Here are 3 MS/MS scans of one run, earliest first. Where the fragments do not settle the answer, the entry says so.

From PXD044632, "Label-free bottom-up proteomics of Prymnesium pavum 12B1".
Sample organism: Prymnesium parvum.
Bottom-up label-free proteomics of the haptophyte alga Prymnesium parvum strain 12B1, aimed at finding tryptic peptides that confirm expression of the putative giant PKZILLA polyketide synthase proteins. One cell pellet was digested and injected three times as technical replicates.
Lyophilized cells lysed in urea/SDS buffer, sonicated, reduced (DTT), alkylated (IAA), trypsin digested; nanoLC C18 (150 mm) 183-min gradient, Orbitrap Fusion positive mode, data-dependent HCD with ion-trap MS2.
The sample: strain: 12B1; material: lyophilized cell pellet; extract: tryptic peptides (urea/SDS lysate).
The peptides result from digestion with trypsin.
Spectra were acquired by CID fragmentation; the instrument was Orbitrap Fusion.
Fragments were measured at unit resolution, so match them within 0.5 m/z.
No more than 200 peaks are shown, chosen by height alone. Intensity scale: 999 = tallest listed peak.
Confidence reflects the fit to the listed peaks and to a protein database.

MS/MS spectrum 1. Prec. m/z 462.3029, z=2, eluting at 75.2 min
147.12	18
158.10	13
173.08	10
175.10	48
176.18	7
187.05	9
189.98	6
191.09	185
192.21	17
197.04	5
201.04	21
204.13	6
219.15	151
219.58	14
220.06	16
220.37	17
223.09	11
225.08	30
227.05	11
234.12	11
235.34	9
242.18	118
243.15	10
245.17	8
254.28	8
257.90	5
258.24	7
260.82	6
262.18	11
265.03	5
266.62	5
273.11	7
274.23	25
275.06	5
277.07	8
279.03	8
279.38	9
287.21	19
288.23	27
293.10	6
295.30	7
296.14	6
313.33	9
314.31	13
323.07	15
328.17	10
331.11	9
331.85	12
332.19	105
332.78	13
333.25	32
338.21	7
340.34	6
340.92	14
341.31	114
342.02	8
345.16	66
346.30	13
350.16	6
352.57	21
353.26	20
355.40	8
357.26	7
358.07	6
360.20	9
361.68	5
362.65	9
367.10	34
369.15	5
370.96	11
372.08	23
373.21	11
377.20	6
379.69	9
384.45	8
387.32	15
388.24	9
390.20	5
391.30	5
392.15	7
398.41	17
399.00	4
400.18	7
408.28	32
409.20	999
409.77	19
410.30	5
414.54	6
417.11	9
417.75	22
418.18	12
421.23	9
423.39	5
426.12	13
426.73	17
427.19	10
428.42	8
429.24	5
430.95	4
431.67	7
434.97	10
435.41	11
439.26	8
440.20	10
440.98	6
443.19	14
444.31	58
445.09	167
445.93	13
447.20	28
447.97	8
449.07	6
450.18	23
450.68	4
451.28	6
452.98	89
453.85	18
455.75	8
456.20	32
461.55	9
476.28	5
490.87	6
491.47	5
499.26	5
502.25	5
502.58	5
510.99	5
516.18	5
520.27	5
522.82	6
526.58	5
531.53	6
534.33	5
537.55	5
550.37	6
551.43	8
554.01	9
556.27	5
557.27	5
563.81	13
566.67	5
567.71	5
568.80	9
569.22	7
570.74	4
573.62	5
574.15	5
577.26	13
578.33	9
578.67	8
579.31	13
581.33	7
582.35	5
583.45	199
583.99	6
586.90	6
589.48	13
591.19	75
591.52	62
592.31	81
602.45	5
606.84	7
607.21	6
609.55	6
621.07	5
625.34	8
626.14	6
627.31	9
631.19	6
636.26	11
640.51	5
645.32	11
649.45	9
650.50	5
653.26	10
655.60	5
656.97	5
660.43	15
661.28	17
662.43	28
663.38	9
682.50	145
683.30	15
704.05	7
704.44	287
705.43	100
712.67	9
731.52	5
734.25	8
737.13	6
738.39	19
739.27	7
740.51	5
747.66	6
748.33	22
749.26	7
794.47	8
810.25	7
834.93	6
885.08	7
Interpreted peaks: 175.10 is y_1, 274.23 is y_2, 583.45 is y_5, 682.50 is y_6, 242.18 is b_2, 341.31 is b_3, 225.08 is b_2-NH3, 683.30 is y_6 13C
Interpretation: LQVPLVVR - tentative

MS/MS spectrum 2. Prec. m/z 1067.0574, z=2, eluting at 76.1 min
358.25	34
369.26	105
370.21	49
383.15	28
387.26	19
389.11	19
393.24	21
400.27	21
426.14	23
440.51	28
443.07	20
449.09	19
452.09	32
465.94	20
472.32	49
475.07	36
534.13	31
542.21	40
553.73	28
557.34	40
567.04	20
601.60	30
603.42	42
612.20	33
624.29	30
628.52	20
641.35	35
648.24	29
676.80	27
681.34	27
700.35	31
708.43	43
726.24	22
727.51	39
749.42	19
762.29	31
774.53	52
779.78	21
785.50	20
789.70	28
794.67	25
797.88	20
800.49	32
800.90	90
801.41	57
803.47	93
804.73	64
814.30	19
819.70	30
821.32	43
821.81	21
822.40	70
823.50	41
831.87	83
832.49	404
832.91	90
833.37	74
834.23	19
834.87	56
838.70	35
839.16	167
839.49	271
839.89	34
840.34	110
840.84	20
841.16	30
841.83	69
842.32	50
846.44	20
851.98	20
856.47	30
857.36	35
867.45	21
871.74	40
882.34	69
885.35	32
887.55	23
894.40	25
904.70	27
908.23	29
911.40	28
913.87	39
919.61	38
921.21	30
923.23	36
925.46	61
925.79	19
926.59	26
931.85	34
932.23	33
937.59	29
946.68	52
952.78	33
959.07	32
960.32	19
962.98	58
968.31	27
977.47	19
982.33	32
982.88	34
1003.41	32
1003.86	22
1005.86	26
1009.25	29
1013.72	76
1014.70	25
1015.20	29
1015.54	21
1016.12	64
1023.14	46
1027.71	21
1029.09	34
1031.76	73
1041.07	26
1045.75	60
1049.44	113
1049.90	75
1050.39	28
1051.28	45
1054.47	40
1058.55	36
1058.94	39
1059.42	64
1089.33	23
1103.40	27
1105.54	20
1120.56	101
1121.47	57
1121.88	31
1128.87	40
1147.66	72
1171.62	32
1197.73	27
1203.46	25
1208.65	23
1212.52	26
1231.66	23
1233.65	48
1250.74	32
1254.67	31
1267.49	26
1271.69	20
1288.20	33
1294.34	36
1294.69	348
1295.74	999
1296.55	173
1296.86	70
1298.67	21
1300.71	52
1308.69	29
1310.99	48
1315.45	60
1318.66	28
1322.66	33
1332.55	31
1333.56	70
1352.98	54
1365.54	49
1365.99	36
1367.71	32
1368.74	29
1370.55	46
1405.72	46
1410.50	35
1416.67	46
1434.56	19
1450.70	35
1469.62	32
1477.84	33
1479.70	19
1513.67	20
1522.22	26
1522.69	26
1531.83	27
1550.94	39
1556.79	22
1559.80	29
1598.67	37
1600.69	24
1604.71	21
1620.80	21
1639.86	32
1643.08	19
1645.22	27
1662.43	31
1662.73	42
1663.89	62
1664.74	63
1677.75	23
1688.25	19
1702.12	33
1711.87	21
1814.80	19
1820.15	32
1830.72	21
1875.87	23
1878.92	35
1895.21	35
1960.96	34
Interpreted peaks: none made
Interpretation: no peptide assigned

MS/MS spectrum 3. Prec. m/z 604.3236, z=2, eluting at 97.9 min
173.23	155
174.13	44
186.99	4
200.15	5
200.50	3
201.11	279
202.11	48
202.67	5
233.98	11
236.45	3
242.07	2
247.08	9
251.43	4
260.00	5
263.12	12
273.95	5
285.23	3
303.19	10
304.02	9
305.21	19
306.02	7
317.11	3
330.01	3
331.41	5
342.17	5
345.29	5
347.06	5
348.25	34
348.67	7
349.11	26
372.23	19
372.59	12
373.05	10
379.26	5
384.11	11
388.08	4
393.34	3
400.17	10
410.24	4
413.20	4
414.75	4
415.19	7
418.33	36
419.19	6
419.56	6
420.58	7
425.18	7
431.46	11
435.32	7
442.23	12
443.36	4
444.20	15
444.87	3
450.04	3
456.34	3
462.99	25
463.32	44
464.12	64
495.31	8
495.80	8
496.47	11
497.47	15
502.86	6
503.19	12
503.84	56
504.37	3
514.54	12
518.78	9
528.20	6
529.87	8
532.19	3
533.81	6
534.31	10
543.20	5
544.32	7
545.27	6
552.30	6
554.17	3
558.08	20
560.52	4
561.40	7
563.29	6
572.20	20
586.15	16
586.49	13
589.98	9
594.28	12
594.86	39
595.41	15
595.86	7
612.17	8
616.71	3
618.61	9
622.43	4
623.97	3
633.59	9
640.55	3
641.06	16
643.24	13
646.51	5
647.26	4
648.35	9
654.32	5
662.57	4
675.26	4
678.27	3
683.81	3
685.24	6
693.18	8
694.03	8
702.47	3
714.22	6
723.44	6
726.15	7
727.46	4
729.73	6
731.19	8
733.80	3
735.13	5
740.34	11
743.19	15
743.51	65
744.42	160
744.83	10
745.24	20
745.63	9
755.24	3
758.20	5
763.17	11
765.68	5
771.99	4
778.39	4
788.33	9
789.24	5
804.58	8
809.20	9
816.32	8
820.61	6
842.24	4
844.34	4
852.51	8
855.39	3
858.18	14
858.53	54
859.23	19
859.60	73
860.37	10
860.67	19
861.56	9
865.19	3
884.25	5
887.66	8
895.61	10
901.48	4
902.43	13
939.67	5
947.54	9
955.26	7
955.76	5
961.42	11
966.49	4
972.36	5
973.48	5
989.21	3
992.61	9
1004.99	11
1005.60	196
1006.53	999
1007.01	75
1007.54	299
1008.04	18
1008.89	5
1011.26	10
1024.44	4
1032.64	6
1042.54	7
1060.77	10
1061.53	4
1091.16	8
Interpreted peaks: none made
Interpretation: unidentified